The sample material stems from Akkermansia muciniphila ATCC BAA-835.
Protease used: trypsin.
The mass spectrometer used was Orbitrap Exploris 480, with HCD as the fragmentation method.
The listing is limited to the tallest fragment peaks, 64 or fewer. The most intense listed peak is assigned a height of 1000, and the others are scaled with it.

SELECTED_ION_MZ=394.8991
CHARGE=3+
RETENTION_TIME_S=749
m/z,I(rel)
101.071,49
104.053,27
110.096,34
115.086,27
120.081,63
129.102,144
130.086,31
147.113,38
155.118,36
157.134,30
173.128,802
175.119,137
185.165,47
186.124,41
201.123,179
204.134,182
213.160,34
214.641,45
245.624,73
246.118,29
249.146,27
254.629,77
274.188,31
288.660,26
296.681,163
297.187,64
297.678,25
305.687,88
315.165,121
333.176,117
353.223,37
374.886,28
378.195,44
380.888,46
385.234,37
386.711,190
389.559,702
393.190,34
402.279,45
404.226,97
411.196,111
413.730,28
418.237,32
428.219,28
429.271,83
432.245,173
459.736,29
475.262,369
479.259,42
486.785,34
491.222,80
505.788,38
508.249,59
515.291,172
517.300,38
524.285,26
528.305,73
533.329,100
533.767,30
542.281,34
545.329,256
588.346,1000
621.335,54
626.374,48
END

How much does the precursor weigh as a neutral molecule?
First m/z − 1.00728, then × 3: 1181.675 Da.

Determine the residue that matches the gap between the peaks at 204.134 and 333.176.
The difference is 129.042, which corresponds to glutamate (E), residue mass 129.043.

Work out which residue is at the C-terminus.
K, that is, lysine.

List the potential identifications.
QGKNPLIVEGK [99%]

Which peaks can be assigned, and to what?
{"545.33": "y5", "204.13": "y2", "432.25": "y4", "129.10": "y1-H2O", "315.17": "y3-H2O", "333.18": "y3", "411.20": "b4-NH3", "254.63": "b5-NH3 2+", "528.31": "y5-NH3", "508.25": "b5-NH3", "621.34": "b6-NH3", "101.07": "a1", "186.12": "y2-H2O", "147.11": "y1", "130.09": "y1-NH3"}

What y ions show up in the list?
y1, y2, y3, y4 and y5.

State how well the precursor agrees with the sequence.
The m/z should be 394.8996 in theory, so the error is -1.1 ppm.